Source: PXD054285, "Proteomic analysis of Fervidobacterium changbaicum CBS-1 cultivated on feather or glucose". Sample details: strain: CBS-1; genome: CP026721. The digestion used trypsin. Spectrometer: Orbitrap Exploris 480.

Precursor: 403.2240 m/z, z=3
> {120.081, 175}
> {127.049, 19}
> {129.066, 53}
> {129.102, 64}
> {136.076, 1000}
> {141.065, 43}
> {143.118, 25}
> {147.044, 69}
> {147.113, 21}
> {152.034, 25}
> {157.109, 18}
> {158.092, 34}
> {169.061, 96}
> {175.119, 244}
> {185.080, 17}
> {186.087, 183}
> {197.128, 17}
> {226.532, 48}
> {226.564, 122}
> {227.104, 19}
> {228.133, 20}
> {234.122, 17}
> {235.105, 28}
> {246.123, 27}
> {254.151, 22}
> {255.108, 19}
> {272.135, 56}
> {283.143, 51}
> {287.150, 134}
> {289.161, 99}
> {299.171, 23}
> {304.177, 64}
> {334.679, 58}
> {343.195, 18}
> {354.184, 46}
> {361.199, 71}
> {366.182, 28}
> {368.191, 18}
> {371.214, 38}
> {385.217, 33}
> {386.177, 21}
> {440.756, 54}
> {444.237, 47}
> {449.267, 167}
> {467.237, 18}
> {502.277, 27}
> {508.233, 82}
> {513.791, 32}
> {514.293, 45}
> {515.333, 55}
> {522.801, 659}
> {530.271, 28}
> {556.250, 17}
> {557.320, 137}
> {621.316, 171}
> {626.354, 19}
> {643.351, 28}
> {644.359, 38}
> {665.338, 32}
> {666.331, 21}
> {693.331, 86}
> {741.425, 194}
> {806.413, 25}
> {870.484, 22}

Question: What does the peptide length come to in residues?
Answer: It has 9 residues.

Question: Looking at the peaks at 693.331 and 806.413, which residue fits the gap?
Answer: Subtraction gives 113.082, which matches the residue mass of leucine or isoleucine (L/I) (113.084).

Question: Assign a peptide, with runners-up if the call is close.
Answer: YFRPELINR [99%]

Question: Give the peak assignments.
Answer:
175.119  y1
289.161  y2
515.333  y4
741.425  y6
371.214  y6^2
449.267  y7^2
522.801  y8^2
467.237  b3
234.122  b3^2
693.331  b5
806.413  b6
157.109  y1-H2O
158.092  y1-NH3
272.135  y2-NH3
385.217  y3-NH3
626.354  y5-H2O
440.756  y7-NH3^2
513.791  y8-H2O^2
514.293  y8-NH3^2
283.143  a2
665.338  a5
227.104  int PE
228.133  int IN
304.177  int FR
530.271  int FRPE
120.081  F immonium
136.076  Y immonium

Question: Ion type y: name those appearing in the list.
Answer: y1, y2, y4, y6, y7 and y8.

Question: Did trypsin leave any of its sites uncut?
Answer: The peptide contains none.